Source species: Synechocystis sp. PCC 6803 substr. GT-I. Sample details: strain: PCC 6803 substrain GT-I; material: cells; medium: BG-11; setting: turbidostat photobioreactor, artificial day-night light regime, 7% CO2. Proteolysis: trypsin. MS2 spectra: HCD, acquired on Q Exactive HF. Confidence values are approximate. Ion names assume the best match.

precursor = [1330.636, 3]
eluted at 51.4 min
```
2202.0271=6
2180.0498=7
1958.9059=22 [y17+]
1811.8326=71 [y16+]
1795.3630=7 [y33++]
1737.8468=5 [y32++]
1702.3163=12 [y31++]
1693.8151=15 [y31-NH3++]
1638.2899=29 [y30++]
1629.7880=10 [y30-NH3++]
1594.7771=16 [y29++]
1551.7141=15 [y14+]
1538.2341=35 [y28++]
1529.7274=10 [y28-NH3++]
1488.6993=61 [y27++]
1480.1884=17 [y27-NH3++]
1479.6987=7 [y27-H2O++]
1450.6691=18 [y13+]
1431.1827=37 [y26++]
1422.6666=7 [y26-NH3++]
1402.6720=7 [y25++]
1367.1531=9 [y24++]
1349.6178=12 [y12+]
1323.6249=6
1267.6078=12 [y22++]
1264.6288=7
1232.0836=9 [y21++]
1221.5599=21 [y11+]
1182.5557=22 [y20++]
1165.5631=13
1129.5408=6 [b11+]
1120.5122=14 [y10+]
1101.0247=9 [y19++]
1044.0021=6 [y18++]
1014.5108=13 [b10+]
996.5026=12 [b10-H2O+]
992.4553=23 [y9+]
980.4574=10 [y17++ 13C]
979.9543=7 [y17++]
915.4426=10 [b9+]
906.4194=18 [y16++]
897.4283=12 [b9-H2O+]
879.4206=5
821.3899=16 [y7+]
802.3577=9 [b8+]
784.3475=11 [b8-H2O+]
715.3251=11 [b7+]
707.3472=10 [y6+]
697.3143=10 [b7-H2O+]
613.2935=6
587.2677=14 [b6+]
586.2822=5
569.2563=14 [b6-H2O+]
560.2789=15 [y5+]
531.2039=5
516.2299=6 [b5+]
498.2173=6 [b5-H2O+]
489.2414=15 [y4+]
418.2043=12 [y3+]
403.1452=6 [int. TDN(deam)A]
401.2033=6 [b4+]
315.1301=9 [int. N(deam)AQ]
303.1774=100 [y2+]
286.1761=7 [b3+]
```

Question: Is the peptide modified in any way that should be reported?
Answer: Yes - deamidation on N5 and deamidation on N11.

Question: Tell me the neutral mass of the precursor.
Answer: 3988.886 Da, obtained as 3 × (m/z − 1.00728).

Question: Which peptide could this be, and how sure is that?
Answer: ALTDN(deam)AQSLVN(deam)GAAQAVYNKFPYTTQTQGNNFAADQR
Est. probability: 99%
Next best: none close

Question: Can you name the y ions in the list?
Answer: y2, y3, y4, y5, y6, y7, y9, y10, y11, y12, y13, y14, y16, y17, y18, y19, y20, y21, y22, y24, y25, y26, y27, y28, y29, y30, y31, y32 and y33.

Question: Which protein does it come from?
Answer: C-phycocyanin alpha subunit (cpcA, Q54715), residues 43 to 79.

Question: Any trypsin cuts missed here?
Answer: Cleavage was missed after K20, for a total of 1.

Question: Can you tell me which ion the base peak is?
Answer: m/z 303.1774 = y2+; the last 2 residues (QR), charge 1+.